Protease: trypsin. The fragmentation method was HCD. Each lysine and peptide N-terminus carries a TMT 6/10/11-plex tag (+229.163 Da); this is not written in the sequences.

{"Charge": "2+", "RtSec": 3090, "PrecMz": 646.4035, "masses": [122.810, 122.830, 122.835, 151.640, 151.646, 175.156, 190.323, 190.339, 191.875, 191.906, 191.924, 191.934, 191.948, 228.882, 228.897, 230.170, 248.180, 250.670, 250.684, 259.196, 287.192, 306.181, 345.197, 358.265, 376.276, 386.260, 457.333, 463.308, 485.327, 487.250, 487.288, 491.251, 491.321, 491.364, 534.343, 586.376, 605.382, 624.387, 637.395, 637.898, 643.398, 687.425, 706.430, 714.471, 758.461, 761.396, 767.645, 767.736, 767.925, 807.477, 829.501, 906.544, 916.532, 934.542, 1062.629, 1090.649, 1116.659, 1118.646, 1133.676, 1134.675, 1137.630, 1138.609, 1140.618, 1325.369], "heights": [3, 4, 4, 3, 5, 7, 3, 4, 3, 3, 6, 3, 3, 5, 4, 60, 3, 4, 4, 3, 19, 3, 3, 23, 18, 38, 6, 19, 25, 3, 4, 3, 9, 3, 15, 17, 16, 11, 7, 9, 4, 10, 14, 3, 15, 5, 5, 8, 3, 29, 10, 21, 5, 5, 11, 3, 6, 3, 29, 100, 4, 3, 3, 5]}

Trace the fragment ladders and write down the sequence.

Precursor at m/z 646.4035 and 2+, hence neutral mass 1290.792 Da.

y ions: C-terminus first, starting mass water plus a proton (19.018):
y1 376.276: +357.258 = K(+229.16)
y2 463.308: +87.032 = S
y3 534.343: +71.035 = A
y4 605.382: +71.039 = A
y5 706.430: +101.048 = T
y6 807.477: +101.047 = T
y7 906.544: +99.067 = V
Mass difference, last y ion to MH+: 385.26 = a gap, perhaps R, or G + V, after taking off the terminal +229.16

b ions: N-terminus first, starting mass one proton (1.007):
b1 287.192: +286.185 = G with the terminal +229.16
b2 386.260: +99.068 = V
b3 485.327: +99.067 = V
b4 586.376: +101.049 = T
b5 687.425: +101.049 = T
b6 758.461: +71.036 = A
b7 829.501: +71.040 = A
b8 916.532: +87.031 = S
From the last b ion to the whole peptide (MH+ - H2O): 357.26 = K(+229.16)

This spectrum was matched to GVVTTAASK, which has a computed mass of 1290.791 Da.

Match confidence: confident, 99%
Peak assignments: 230.170 whole tag | 259.196 a1 | 287.192 b1 | 358.265 a2 | 376.276 y1 | 386.260 b2 | 457.333 a3 | 463.308 y2 | 485.327 b3 | 534.343 y3 | 586.376 b4 | 605.382 y4 | 637.395 p-H2O^2 | 637.898 p-H2O^2 M+1 | 687.425 b5 | 706.430 y5 | 758.461 b6 | 807.477 y6 | 829.501 b7 | 906.544 y7 | 916.532 b8